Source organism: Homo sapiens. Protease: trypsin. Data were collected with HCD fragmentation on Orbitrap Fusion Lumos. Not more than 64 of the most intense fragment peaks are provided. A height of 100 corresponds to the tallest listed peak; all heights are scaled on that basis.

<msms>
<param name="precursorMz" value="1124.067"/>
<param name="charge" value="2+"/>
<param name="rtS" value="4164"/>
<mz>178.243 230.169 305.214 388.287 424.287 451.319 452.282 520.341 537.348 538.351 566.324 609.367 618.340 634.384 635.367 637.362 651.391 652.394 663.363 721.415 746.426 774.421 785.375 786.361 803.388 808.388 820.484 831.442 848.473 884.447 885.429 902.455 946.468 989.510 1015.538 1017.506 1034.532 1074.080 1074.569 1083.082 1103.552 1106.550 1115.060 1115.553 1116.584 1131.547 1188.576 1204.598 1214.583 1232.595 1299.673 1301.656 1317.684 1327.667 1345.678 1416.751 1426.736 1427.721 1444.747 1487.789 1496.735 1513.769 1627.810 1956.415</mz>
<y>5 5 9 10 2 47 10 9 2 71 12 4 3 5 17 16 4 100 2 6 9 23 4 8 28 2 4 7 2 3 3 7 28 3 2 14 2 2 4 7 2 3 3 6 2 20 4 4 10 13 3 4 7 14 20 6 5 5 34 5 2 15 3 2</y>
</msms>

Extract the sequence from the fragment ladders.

Precursor: m/z 1124.067; charge: 2+; neutral mass: 2246.119 Da.

Series: y; read from: C-terminus; start: water plus a proton (19.018):
y1 451.319: +432.301 = K(+304.21)
y2 538.351: +87.032 = S
y3 652.394: +114.043 = N
y4 803.388: +150.994 = C(+47.98)
y5 902.455: +99.067 = V
y6 1015.538: +113.083 = L/I
y7 1116.584: +101.046 = T
y9 1301.656: +185.072 = tentatively A + N, or G + Q, order unknown
From the last y ion to the intact peptide (MH+): 945.47 = an unresolved gap

b series from the N-terminal end, starting value H+ (1.007):
b1 452.282: +451.275 = F with the terminal +304.21
b2 566.324: +114.042 = N
b3 637.362: +71.038 = A
b4 774.421: +137.059 = H
b5 831.442: +57.021 = G
b6 946.468: +115.026 = D
b7 1017.506: +71.038 = A
b8 1131.547: +114.041 = N
b9 1232.595: +101.048 = T
b10 1345.678: +113.083 = L/I
b11 1444.747: +99.069 = V

The matching sequence is [TMTpro]-FNAHGDANTIVC[Trioxidation]NSK[TMTpro], which has a calculated mass of 2246.125 Da. These steps cannot tell L from I.

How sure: fairly high, 90%
Annotation:
y_3 652.394
y_2 538.351
y_1 451.319
b_11 1444.747
y_4 803.388
b_6 946.468
b_4 774.421
b_8 1131.547
b_10 1345.678
y_3-NH3 635.367
b_3 637.362
b_10-H2O 1327.667
b_7 1017.506
b_9 1232.595
b_2 566.324
b_9-H2O 1214.583
b_1 452.282
y_2-H2O 520.341
a_4 746.426
tag ion 305.214
y_4-NH3 786.361
y_5 902.455
b_5 831.442
a_10 1317.684
parent-NH3²⁺ 1115.553
a_11 1416.751
b_11-NH3 1427.721
b_11-H2O 1426.736
y_3-H2O 634.384
a_3 609.367
y_4-H2O 785.375
a_9 1204.598
y_9 1301.656
y_5-NH3 885.429
a_7 989.510
parent-H2O²⁺ 1115.060
y_5-H2O 884.447
a_1 424.287
y_6 1015.538
a_8 1103.552
y_7 1116.584